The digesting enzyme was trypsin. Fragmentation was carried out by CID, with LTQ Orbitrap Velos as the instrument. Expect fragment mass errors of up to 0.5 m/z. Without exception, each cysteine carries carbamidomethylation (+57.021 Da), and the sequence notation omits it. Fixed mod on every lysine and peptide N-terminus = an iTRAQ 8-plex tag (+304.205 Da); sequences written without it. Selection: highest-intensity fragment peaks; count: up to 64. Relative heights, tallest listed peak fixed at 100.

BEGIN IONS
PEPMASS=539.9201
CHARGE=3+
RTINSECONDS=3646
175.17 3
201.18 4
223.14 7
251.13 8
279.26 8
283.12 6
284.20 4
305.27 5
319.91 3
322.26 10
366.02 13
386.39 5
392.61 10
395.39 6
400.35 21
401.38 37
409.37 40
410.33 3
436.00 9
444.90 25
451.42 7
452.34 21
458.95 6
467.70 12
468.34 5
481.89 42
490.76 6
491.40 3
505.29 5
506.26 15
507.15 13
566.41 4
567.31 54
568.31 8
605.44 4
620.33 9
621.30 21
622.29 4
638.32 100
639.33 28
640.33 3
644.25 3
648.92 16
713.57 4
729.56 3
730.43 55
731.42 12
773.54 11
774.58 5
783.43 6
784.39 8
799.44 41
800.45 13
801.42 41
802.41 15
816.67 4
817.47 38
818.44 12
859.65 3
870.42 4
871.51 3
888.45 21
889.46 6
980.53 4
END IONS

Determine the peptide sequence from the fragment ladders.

The neutral mass is 1616.738 Da for the 3+ precursor at m/z 539.9201.

We read the y series from the C-terminus, starting from water plus a proton (19.018):
y1 175.17: +156.15 = R
y2 322.26: +147.09 = F
y3 409.37: +87.11 = S
y5 638.32: +228.95 = maybe D + N, or Q + T; order not shown
y6 801.42: +163.10 = Y
y7 888.45: +87.03 = S
Gap between the last y ion and the whole peptide (MH+): 729.30 = a gap, not read here

b ladder as read from the N-terminus, with a proton (1.007) as the base:
b1 452.34: +451.33 = F with the terminal +304.21
b2 567.31: +114.97 = D
b3 730.43: +163.12 = Y
b4 817.47: +87.04 = S
b5 980.53: +163.06 = Y

From these steps alone: FDYSY<228.95>SFR.

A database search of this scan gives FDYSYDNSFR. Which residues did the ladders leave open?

228.95: DN, 229.070 by calculation
Whole peptide: calculated 1616.741 Da, measured 1616.738.

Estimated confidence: 99%
Interpreted peaks: y1 = 175.17 | y2-NH3 = 305.27 | y5++ = 319.91 | y2 = 322.26 | y6++ = 401.38 | y3 = 409.37 | y3 M+1 = 410.33 | y7++ = 444.90 | b1 = 452.34 | b5-H2O++ = 481.89 | b5++ = 490.76 | y4-H2O = 505.29 | y4-NH3 = 506.26 | b2 = 567.31 | b2 M+1 = 568.31 | b7++ = 605.44 | y5-H2O = 620.33 | y5-NH3 = 621.30 | y5-NH3 M+1 = 622.29 | y5 = 638.32 | y5 M+1 = 639.33 | b8++ = 648.92 | b3 = 730.43 | b3 M+1 = 731.42 | y6-H2O = 783.43 | y6-NH3 = 784.39 | b4-H2O = 799.44 | b4-H2O M+1 = 800.45 | y6 = 801.42 | y6 M+1 = 802.41 | b4 = 817.47 | b4 M+1 = 818.44 | y7-H2O = 870.42 | y7 = 888.45 | y7 M+1 = 889.46 | b5 = 980.53